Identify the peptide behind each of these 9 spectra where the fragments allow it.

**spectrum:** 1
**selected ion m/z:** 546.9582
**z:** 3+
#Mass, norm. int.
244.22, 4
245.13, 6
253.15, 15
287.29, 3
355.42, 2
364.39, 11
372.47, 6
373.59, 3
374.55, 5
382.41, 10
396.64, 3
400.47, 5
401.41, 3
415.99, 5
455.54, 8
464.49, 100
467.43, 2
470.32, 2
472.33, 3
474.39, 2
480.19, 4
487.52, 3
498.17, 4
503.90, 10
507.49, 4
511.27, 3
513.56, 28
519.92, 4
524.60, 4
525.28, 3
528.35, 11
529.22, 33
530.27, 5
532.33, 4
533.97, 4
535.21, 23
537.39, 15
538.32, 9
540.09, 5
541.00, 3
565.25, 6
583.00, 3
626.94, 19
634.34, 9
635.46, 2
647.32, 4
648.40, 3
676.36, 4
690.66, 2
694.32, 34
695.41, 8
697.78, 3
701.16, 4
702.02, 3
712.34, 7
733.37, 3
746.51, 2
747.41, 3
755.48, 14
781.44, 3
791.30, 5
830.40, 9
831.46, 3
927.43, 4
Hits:
1) EEKPVEPPVEETKK: 99%
Modifications: none; Chemical formula: C72H119N17O26; Share of listed intensity explained: 49%; Backbone bonds with an ion: 8 of 13; Protein: Uncharacterized protein (BEMITA_LOCUS6962, A0A9P0A784); Location: 237-250; Protein's organism: Bemisia tabaci; Neutral mass: 1637.853 Da
Fragment annotation: 253.15 is y4++ | 634.34 is y5 | 733.37 is y6 | 830.40 is y7 | 927.43 is y8 | 464.49 is y8++ | 529.22 is y9++ | 626.94 is y11++ | 755.48 is y13++ | 712.34 is b6 | 694.32 is b6-H2O | 635.46 is y5 isotope | 695.41 is b6-H2O isotope | 831.46 is y7 isotope

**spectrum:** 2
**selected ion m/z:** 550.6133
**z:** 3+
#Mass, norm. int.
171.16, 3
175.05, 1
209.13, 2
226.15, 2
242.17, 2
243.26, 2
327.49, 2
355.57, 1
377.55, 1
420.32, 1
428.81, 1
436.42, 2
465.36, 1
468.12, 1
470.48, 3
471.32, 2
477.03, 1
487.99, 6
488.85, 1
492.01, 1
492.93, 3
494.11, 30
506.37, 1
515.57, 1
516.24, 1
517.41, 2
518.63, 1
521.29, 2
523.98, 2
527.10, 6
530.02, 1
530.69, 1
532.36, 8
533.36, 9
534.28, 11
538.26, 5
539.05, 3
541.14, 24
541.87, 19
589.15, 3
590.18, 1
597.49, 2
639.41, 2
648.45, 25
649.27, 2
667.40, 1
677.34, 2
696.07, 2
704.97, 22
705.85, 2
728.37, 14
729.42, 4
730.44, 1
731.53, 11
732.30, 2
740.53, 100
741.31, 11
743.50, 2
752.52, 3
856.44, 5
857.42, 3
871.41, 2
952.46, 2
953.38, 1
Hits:
1) AVAITQHHDGVSGTEK: 98%
Modifications: none; Chemical formula: C69H112N22O25; Share of listed intensity explained: 54%; Backbone bonds with an ion: 6 of 15; Protein: Alpha-mannosidase (BEMITA_LOCUS11666, A0A7S5LK38); Location: 405-420; Protein's organism: Bemisia tabaci; Neutral mass: 1648.818 Da
Fragment annotation: 677.34 is y7 | 648.45 is y12++ | 704.97 is y13++ | 470.48 is y13+++ | 740.53 is y14++ | 494.11 is y14+++ | 527.10 is y15+++ | 171.16 is b2 | 242.17 is b3 | 752.52 is b15++ | 731.53 is y14-H2O++ | 743.50 is b15-H2O++

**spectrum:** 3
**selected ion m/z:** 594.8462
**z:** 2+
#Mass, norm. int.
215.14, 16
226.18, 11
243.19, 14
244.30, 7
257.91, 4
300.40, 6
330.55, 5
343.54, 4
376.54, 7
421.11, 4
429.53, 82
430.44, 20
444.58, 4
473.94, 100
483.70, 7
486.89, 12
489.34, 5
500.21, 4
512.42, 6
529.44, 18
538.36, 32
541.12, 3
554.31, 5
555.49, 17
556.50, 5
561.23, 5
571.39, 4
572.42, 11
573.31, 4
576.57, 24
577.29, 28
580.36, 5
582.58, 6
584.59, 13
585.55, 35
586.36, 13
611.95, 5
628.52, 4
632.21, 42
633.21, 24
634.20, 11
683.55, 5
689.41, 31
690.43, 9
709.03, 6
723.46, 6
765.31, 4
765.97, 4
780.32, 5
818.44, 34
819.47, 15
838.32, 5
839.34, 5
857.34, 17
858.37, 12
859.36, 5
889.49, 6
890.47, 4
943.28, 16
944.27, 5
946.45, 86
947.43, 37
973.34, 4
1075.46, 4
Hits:
1) LEGAEVTLTKK: 95%
Modifications: none; Chemical formula: C52H93N13O18; Share of listed intensity explained: 48%; Backbone bonds with an ion: 6 of 10; Neutral mass: 1187.678 Da
Fragment annotation: 489.34 is y4 | 689.41 is y6 | 818.44 is y7 | 889.49 is y8 | 946.45 is y9 | 473.94 is y9++ | 1075.46 is y10 | 538.36 is y10++ | 243.19 is b2 | 500.21 is b5 | 572.42 is y5-H2O | 529.44 is y10-H2O++ | 215.14 is a2 | 585.55 is p-H2O++ | 690.43 is y6 isotope | 819.47 is y7 isotope | 890.47 is y8 isotope | 947.43 is y9 isotope

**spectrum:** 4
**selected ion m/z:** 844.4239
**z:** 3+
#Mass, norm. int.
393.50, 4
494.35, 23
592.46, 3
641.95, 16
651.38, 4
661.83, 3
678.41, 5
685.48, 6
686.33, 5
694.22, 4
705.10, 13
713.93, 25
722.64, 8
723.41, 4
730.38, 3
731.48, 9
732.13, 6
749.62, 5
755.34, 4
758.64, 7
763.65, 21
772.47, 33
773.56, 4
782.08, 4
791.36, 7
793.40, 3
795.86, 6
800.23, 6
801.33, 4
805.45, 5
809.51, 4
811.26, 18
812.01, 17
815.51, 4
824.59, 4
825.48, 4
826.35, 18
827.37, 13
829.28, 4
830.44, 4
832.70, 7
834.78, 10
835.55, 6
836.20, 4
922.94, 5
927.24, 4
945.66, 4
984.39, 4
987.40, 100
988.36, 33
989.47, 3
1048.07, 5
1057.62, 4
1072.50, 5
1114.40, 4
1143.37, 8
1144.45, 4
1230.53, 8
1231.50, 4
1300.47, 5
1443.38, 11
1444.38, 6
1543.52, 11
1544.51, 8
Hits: unidentified
Neutral mass: 2530.250 Da

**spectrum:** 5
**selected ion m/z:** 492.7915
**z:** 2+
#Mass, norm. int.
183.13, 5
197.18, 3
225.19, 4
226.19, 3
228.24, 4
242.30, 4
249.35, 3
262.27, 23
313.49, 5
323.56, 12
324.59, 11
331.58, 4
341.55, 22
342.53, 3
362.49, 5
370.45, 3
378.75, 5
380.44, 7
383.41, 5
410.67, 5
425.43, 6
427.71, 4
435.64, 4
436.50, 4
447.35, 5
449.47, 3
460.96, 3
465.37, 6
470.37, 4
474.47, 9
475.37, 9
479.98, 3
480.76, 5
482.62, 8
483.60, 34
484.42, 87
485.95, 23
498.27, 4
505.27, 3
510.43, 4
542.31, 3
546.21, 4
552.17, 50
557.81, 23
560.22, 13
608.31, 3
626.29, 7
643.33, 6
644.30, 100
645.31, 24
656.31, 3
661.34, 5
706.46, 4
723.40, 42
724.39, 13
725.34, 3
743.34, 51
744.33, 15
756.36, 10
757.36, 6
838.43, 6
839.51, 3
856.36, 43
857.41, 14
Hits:
1) KIVPGLDDK: 85%
Modifications: none; Chemical formula: C44H77N11O14; Share of listed intensity explained: 47%; Backbone bonds with an ion: 5 of 8; Protein: Eukaryotic translation initiation factor 3 subunit G (BEMITA_LOCUS10083, A0A9P0F4C5); Location: 154-162; Protein's organism: Bemisia tabaci; Neutral mass: 983.568 Da
Fragment annotation: 262.27 is y2 | 644.30 is y6 | 743.34 is y7 | 856.36 is y8 | 242.30 is b2 | 608.31 is b6 | 723.40 is b7 | 626.29 is y6-H2O | 225.19 is b2-NH3 | 706.46 is b7-NH3 | 483.60 is p-H2O++ | 645.31 is y6 isotope | 724.39 is b7 isotope | 744.33 is y7 isotope | 857.41 is y8 isotope

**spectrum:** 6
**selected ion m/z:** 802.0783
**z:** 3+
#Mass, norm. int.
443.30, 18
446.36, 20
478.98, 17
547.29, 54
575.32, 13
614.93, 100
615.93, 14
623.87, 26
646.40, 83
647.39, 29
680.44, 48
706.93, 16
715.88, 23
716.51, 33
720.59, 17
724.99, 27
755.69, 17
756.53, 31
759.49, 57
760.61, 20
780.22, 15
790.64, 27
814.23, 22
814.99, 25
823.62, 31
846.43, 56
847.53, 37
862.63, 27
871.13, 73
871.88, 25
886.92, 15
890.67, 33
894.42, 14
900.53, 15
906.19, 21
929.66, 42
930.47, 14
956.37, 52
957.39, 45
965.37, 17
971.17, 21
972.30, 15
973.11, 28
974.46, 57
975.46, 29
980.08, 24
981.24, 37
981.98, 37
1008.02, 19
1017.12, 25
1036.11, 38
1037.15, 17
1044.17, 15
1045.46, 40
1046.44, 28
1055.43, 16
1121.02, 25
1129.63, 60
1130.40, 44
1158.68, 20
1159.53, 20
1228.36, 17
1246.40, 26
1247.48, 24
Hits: no peptide assigned
Neutral mass: 2403.213 Da

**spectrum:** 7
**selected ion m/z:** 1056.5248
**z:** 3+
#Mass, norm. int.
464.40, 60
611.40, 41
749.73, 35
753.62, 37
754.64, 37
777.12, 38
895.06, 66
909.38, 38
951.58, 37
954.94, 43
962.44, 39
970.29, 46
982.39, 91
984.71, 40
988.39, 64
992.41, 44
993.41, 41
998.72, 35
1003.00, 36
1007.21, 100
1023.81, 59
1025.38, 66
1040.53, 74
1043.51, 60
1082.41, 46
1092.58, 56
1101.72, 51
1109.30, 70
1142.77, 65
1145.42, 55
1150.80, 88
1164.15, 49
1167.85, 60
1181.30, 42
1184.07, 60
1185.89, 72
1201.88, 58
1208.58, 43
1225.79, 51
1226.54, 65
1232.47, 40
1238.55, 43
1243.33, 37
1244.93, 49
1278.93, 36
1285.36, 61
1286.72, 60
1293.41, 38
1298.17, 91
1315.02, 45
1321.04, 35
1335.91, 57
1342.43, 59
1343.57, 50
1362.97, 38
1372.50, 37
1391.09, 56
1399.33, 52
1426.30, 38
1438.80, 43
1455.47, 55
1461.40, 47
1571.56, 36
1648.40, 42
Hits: not identified
Neutral mass: 3166.553 Da

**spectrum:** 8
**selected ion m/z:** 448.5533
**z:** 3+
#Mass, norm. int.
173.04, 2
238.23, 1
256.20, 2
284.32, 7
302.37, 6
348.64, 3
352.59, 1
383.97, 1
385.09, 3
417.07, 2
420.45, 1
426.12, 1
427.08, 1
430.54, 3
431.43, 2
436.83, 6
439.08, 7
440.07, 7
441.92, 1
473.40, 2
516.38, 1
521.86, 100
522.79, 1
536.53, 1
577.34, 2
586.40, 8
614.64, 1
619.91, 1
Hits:
1) DGEPLEADDRVK: 98%
Modifications: none; Chemical formula: C55H90N16O23; Share of listed intensity explained: 64%; Backbone bonds with an ion: 3 of 11; Protein: Uncharacterized protein (BEMITA_LOCUS10846, A0A9P0AKB1); Location: 2588-2599; Protein's organism: Bemisia tabaci; Neutral mass: 1342.638 Da
Fragment annotation: 473.40 is y8++ | 521.86 is y9++ | 586.40 is y10++ | 173.04 is b2 | 577.34 is y10-H2O++

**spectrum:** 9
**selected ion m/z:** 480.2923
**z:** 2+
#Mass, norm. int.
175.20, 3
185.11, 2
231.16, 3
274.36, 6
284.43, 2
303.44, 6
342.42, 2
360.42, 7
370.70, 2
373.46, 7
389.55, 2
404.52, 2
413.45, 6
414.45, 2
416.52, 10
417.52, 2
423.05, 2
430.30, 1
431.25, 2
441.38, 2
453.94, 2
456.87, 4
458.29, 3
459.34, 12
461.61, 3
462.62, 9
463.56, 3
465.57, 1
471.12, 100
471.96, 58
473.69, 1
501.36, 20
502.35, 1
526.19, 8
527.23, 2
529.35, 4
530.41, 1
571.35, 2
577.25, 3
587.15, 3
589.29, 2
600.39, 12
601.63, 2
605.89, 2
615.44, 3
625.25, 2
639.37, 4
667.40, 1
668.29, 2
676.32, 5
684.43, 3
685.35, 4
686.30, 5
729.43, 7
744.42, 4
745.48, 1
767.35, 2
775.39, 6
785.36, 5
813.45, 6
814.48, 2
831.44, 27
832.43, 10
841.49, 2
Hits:
1) KSELIIEK: 95%
Modifications: none; Chemical formula: C43H78N10O14; Share of listed intensity explained: 37%; Backbone bonds with an ion: 5 of 7; Protein: Laminin subunit alpha (BEMITA_LOCUS2320, A0A9P0EZU2); Location: 2195-2202; Protein's organism: Bemisia tabaci; Neutral mass: 958.570 Da
Fragment annotation: 615.44 is y5 | 744.42 is y6 | 831.44 is y7 | 416.52 is y7++ | 458.29 is b4 | 684.43 is b6 | 471.12 is p-H2O++ | 745.48 is y6 isotope | 832.43 is y7 isotope

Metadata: Species: Bemisia tabaci. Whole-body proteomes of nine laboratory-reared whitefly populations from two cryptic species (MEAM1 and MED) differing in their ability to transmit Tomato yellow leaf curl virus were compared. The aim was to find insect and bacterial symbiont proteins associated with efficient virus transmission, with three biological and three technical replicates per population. Sample conditions: material: whole adult insects; medium: cotton seedlings. Peptides were generated by digestion with trypsin. Data acquired on LTQ Orbitrap Velos. MS2 resolution: low (0.5 m/z tolerance).